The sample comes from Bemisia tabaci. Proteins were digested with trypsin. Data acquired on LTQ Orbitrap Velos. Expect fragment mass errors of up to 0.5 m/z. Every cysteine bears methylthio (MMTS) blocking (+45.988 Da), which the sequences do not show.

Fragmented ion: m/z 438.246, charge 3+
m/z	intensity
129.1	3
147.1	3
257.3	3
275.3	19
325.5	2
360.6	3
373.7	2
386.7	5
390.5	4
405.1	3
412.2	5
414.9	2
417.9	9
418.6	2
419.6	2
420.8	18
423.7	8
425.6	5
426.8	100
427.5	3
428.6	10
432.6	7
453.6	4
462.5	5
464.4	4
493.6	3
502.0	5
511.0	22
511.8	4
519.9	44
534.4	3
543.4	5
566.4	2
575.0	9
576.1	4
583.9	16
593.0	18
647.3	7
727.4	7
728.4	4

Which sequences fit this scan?
KVVHTTAADDKK [confident, 99%]

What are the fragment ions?
519.9	b10++
511.0	b10-H2O++
275.3	y2
593.0	y11++
583.9	b11++ or y11-H2O++
575.0	b11-H2O++
647.3	y6
462.5	b9++
543.4	y10++
464.4	b4
147.1	y1
405.1	b8++